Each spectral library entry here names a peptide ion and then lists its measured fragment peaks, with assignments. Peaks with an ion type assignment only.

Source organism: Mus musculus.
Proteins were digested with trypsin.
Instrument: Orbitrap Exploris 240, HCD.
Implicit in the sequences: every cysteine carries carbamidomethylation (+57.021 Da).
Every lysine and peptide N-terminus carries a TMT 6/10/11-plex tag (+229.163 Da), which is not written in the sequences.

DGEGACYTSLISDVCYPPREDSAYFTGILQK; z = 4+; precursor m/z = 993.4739
(120.079 41) <Imm-F>|(133.041 15) <Imm-C(cam)>|
(136.074 81) <Imm-Y>|(230.166 27) <cleaved tag>|
(345.192 11) <b1>|(376.270 84) <y1>|
(487.300 18) <y2-NH3>|(504.326 87) <y2>|
(531.253 13) <b3>|(588.275 17) <b4>|
(617.409 100) <y3>|(659.310 43) <b5>|
(730.490 10) <y4>|(787.510 41) <y5>|
(791.343 14) <a6>|(819.337 64) <b6>|
(888.556 15) <y6>|(967.497 13) <y15-NH3²⁺>|
(976.014 13) <y15²⁺>|(982.397 24) <b7>|
(1083.444 17) <b8>|(1152.463 38) <b9-H2O>|
(1170.481 24) <b9>|(1283.556 25) <b10>|
(1387.095 12) <b23²⁺>
Confidence: secure, 99%

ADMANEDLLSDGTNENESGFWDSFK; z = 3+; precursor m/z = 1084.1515
(120.079 10) <Imm-F>|(159.090 7) <Imm-W>|
(216.095 4) <int. TN>|(226.078 6) <int. NE-H2O>|
(230.167 20) <cleaved tag>|(244.089 11) <int. NE>|
(301.203 5) <b1>|(376.270 26) <y1>|
(416.228 23) <b2>|(523.336 17) <y2>|
(547.266 19) <b3>|(610.367 53) <y3>|
(618.302 27) <b4>|(704.348 3) <a5>|
(725.391 31) <y4>|(732.343 20) <b5>|
(861.385 12) <b6>|(911.468 35) <y5>|
(958.399 4) <b7-H2O>|(976.408 100) <b7>|
(1058.536 8) <y6>|(1061.496 5) <a8>|
(1089.490 42) <b8>|(1115.553 15) <y7>|
(1174.582 6) <a9>|(1184.562 3) <b9-H2O>|
(1202.578 38) <b9>|(1313.613 3) <y9-H2O>|
(1386.628 3) <b11-H2O>|(1404.628 7) <b11>|
(1445.667 4) <y10>|(1461.644 3) <b12>
Confidence: secure, 99%

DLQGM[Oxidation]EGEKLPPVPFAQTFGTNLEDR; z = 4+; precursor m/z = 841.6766
(120.079 22) <Imm-F>|(175.116 39) <y1>|
(217.130 39) <int. PF-CO>|(230.166 29) <cleaved tag>|
(245.124 34) <int. PF>|(290.141 12) <y2>|
(294.176 25) <int. PPV>|(316.160 18) <int. PFA>|
(345.192 11) <b1>|(444.217 9) <int. PFAQ>|
(586.330 17) <b3>|(643.350 20) <b4>|
(646.305 13) <y5>|(731.872 59) <b9²⁺>|
(747.351 14) <y6>|(788.413 100) <b10²⁺>|
(804.370 54) <y7>|(836.938 23) <b11²⁺>|
(934.996 33) <b13²⁺>|(951.435 41) <y8>|
(1052.480 43) <y9>|(1180.536 21) <y10>|
(1251.575 17) <y11>|(1495.693 14) <y13>|
(1511.828 11) <b10-CH4SO>|(1575.825 10) <b10>
Confidence: secure, 99%